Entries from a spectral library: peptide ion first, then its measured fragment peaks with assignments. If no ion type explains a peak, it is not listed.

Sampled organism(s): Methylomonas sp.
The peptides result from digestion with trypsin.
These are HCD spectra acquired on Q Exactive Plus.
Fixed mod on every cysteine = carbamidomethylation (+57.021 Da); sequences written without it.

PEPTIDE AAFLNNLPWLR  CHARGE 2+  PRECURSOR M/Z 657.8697
112.087	1	Imm-R-NH3
115.087	7	a2
120.081	100	Imm-F
143.082	8	b2
158.092	3	y1-NH3
159.092	7	Imm-W
175.119	23	y1
183.150	2	int. LP-CO
191.118	3	int. AF-CO
200.140	2	int. LN-CO
211.144	2	int. LP
219.114	3	int. AF
228.135	7	int. LN
229.094	5	int. NN
233.165	13	int. FL-CO
256.146	3	int. PW-CO
261.159	5	int. FL
271.175	3	y2-NH3
284.139	7	int. PW
288.203	4	y2
290.150	21	b3
332.198	1	int. AFL
342.178	6	int. LNN
397.224	4	int. LPW
403.235	2	b4
457.257	2	y3-NH3
474.283	4	y3
554.310	11	y4-NH3
571.335	59	y4
667.395	2	y5-NH3
684.420	13	y5
798.463	18	y6
895.480	9	y7-NH3
912.506	43	y7
1008.567	3	y8-NH3
1025.590	19	y8
1172.661	4	y9
Est. probability: 99%

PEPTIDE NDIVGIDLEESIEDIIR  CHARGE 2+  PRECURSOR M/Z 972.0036
102.056	4	Imm-E
158.093	3	y1-NH3
175.119	23	y1
185.166	5	int. IV-CO
201.124	6	int. SI
202.082	13	a2
212.068	2	b2-H2O
213.051	4	b2-NH3
213.161	6	int. IV
229.118	8	int. DI
230.077	85	b2
270.182	5	int. IVG
271.178	3	y2-NH3
286.140	6	int. GID
288.203	6	y2
315.167	16	a3
325.152	5	b3-H2O
326.136	5	b3-NH3
343.162	100	b3
358.162	3	int. DLE
385.208	12	int. DIVG
401.287	23	y3
442.230	7	b4
481.239	3	b5-H2O
482.225	5	b5-NH3
516.315	13	y4
758.439	6	y6
845.473	20	y7
956.499	4	y8-H2O
974.517	18	y8
1085.552	4	y9-H2O
1103.558	23	y9
1216.637	24	y10
1313.660	4	y11-H2O
1314.646	5	y11-NH3
1331.670	48	y11
1501.773	58	y13
1600.850	21	y14
Est. probability: 99%

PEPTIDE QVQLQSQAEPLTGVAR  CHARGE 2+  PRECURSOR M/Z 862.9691
101.070	35	a1
175.119	17	y1
198.087	3	int. QS-H2O
200.139	34	a2
210.124	19	b2-H2O
211.108	17	b2-NH3
214.155	8	int. QL-CO
216.098	6	int. QS
228.134	31	b2
242.150	14	int. QL
246.156	11	y2
287.135	2	int. SQA
311.171	6	int. LQS-H2O
326.146	2	int. QSQ-H2O
328.198	2	a3
329.181	3	int. LQS
338.182	31	b3-H2O
339.165	79	b3-NH3
341.218	3	int. VQL
344.157	2	int. QSQ
345.223	3	y3
356.193	39	b3
369.214	4	int. PLTG
370.209	11	int. QLQ
402.246	15	y4
441.283	2	a4
451.266	9	b4-H2O
452.250	16	b4-NH3
457.243	2	int. QLQS
469.277	11	b4
503.293	14	y5
579.325	8	b5-H2O
580.314	6	b5-NH3
597.333	4	b5
616.375	3	y6
619.828	3	y12-H2O^2
666.356	3	b6-H2O
667.344	5	b6-NH3
695.418	2	y7-H2O
696.405	6	y7-NH3
713.430	100	y7
740.400	5	y14-H2O^2
794.416	2	b7-H2O
824.464	4	y8-H2O
842.473	28	y8
853.964	15	p-H2O^2
865.455	2	b8-H2O
866.439	4	b8-NH3
913.510	44	y9
994.497	3	b9-H2O
1023.563	3	y10-H2O
1024.547	7	y10-NH3
1041.569	23	y10
1110.591	4	y11-H2O
1111.582	4	y11-NH3
1128.600	80	y11
1238.651	7	y12-H2O
1239.636	17	y12-NH3
1256.659	43	y12
1369.743	30	y13
1480.778	6	y14-NH3
1497.800	15	y14
Est. probability: 99%

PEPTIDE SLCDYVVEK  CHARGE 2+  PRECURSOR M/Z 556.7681
102.055	1	Imm-E
129.102	11	y1-H2O
130.086	7	y1-NH3
133.043	20	Imm-C(cam)
136.076	7	Imm-Y
147.113	12	y1
171.149	1	int. VV-CO
173.129	100	a2
183.113	1	b2-H2O
199.144	3	int. VV
201.123	12	b2
235.143	2	int. YV-CO
248.070	1	int. CD-CO
251.103	3	int. DY-CO
258.145	11	y2-H2O
263.139	4	int. YV
276.065	16	int. CD
276.155	11	y2
279.098	6	int. DY
361.154	1	b3
362.207	2	int. YVV
375.224	17	y3
378.166	8	int. DYV
439.128	31	int. CDY
474.292	6	y4
477.234	2	int. DYVV
538.197	12	int. CDYV
637.356	8	y5
752.382	8	y6
912.413	13	y7
Est. probability: 99%